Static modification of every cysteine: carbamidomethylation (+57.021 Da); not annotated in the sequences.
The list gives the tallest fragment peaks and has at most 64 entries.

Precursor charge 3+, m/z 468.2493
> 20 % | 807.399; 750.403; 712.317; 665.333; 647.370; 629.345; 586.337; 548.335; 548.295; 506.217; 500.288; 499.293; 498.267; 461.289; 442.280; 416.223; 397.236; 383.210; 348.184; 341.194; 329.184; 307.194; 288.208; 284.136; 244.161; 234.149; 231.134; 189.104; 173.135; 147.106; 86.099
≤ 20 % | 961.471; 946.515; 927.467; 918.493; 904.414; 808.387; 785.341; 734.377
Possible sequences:
1. ISGAIGPCVSLNSK: firm
PTMs: only the fixed ones
Mass error: -1.8 ppm
Intensity explained: 38%
Source protein: Protein transport protein Sec23A (SEC23A, Q15436)
Position in protein: 416-429
Observed mass: 1401.726 Da
Assigned peaks: L/I immonium = 86.099; y2 = 234.149; b4 = 329.184; y3 = 348.184; b6 = 499.293; y5 = 548.295; y6 = 647.370; y7 = 807.399; y9 = 961.471

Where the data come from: Source species: Homo sapiens. Deep one-shot shotgun proteome profiling of a human induced pluripotent stem cell line using a two-meter monolithic silica C18 capillary column without prefractionation. Measurements were done in triplicate to build a customized protein database; there are no experimental groups. Recorded for this sample: strain: induced pluripotent stem cell line 606A1, passage 46; material: cell lysate. The peptides come from proteins digested with trypsin. Source instrument: TripleTOF 5600.